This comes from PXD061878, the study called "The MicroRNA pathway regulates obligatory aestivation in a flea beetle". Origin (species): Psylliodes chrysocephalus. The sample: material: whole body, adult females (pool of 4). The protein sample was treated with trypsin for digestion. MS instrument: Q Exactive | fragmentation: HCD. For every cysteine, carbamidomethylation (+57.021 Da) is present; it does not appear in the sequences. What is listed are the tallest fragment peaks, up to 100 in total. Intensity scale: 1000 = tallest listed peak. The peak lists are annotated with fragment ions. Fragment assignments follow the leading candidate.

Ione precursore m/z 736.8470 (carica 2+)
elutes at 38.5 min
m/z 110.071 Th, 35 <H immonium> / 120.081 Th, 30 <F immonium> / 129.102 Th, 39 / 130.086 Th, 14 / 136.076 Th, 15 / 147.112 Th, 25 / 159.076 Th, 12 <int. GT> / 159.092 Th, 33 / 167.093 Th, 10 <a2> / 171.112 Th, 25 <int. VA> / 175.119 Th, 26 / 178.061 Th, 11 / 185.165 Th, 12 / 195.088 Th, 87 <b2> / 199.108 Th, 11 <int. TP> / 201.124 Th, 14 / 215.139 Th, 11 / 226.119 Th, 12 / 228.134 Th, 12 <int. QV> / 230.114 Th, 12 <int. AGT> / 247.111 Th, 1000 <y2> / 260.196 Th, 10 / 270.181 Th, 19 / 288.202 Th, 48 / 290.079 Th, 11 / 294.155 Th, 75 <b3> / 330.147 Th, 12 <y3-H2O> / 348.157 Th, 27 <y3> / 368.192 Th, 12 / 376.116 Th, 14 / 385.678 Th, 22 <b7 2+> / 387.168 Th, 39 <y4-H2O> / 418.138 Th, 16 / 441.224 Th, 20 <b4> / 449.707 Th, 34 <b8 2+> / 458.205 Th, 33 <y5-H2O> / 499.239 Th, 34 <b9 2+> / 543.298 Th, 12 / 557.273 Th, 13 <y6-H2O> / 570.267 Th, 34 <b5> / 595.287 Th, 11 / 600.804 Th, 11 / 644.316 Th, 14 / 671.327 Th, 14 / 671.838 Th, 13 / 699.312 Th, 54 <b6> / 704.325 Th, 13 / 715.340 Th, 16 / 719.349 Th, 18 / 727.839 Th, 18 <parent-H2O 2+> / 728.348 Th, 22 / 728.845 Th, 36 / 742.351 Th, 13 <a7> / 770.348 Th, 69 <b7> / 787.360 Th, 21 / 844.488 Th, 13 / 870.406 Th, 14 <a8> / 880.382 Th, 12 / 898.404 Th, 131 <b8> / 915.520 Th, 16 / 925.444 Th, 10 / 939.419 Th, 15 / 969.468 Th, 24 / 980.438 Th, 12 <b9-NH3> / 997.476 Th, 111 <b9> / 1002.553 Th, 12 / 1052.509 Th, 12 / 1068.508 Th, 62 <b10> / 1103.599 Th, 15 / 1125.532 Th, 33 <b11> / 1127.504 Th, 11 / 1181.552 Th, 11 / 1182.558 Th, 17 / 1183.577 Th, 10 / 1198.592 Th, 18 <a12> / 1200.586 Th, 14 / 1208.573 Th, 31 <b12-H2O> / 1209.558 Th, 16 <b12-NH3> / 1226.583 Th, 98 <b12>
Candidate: GHVFEEAQVAGTPM
P(correct): 99%
Competing matches: none
Modifications: none
Elemental formula: C64H97N17O21S
Calculated mass: 1471.6766 Da
Mass error: +2.0 ppm
Matched intensity: 76%
Bonds covered: 11 of 13
From protein: Tr-type G domain-containing protein (PSYICH_LOCUS7220, A0A9P0CXX5)
Residues: 754-767
Measured neutral mass: 1471.679 Da
Order taken from the database: G1-H2, P13-M14